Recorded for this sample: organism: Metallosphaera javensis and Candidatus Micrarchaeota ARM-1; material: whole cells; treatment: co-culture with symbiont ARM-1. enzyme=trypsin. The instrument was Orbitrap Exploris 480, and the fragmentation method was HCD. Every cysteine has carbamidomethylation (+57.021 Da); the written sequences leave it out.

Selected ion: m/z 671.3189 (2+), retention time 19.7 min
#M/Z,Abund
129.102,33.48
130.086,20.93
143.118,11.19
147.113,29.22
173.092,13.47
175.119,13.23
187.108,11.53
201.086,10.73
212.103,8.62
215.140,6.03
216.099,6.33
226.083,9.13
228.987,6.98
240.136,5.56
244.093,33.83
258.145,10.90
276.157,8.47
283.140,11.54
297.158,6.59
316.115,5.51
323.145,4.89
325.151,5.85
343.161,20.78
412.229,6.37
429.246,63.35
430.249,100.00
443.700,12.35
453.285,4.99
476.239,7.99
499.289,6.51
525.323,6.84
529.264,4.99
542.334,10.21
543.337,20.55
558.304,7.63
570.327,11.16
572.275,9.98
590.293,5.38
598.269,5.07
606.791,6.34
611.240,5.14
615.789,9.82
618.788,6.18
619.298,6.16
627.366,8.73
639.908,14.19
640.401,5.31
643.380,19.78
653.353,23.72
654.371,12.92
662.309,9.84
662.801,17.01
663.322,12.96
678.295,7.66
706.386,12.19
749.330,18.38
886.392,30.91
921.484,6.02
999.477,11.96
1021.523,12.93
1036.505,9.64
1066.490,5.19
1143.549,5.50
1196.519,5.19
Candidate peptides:
- ENVIHASDAEEK (confidence 0.99)
Chemical formula: C55H88N16O23
Calculated monoisotopic mass: 1340.6208 Da
Bond coverage: 9 of 11
Cleavage: one end was not made by the enzyme
Residues whose order the peaks leave open: S7-D8, A9-E10
Interpreted peaks:
129.102	y1-H2O
130.086	y1-NH3
147.113	y1
216.099	a2
226.083	b2-H2O
244.093	b2
258.145	y2-H2O
276.157	y2
316.115	int. DAE
325.151	b3-H2O
343.161	b3
443.700	y8++
476.239	y4
598.269	b11++
606.791	y11++
662.309	precursor-H2O++
662.801	precursor-NH3++
678.295	y6
749.330	y7
886.392	y8
999.477	y9
1066.490	b10